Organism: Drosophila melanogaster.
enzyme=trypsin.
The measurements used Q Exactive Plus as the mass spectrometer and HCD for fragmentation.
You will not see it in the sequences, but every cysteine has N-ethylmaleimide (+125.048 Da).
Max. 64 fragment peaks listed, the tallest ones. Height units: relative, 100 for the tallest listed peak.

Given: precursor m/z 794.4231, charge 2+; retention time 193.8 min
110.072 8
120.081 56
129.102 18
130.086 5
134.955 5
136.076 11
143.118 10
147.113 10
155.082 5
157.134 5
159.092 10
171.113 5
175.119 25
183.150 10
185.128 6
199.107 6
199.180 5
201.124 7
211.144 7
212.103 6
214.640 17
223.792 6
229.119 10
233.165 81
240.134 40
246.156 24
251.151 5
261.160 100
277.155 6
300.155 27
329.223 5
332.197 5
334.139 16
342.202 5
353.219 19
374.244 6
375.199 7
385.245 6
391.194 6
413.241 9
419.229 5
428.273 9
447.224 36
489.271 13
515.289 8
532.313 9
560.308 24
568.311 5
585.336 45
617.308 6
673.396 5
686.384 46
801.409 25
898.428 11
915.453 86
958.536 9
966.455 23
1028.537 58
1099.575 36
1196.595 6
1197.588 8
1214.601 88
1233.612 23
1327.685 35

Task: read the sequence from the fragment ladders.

Neutral mass 1586.832 Da (precursor m/z 794.4231, 2+).

Starting from water plus a proton (19.018), the y series reads from the C-terminus:
y1 175.119: +156.101 = R
y2 246.156: +71.037 = A
y3 375.199: +129.043 = E
y5 585.336: +210.137 = a gap that may be L/I + P (this step gives no order)
y6 686.384: +101.048 = T
y7 801.409: +115.025 = D
y8 915.453: +114.044 = N
y9 1028.537: +113.084 = L/I
y10 1099.575: +71.038 = A
y11 1214.601: +115.026 = D
y12 1327.685: +113.084 = L/I
Intact peptide (MH+) less the final y ion: 260.15 = a gap that may be F + L/I (this step gives no order)

In the b series, reading runs from the N-terminus and begins at a proton (1.007):
b2 261.160: +260.153 = a gap that may be F + L/I (this step gives no order)
b3 374.244: +113.084 = L/I
b4 489.271: +115.027 = D
b5 560.308: +71.037 = A
b6 673.396: +113.088 = L/I

These steps get as far as (260.153 Da)LDALNDT(210.137 Da)EAR, leaving the gaps open. L = Leu or Ile.

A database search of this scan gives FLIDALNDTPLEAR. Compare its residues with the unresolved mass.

FL weighs 260.152, for the gap of 260.153.
PL weighs 210.137, for the gap of 210.137.
The peptide's calculated mass is 1586.830 Da.

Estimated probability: 0.99
What each peak is: immonium F = 120.081 | internal AL-28 = 157.134 | internal TP-28 = 171.113 | y1 = 175.119 | internal PL-28 = 183.150 | internal AL = 185.128 | internal TP = 199.107 | internal ID-28 = 201.124 | internal PL = 211.144 | internal ID = 229.119 | a2 = 233.165 | y2 = 246.156 | b2 = 261.160 | internal IDA = 300.155 | internal LID = 342.202 | b3 = 374.244 | y3 = 375.199 | internal LIDA = 413.241 | b4 = 489.271 | a5 = 532.313 | b5 = 560.308 | y5-17 = 568.311 | y5 = 585.336 | b6 = 673.396 | y6 = 686.384 | y7 = 801.409 | y8-17 = 898.428 | y8 = 915.453 | y9 = 1028.537 | y10 = 1099.575 | y11-18 = 1196.595 | y11-18 M+1 = 1197.588 | y11 = 1214.601 | y12 = 1327.685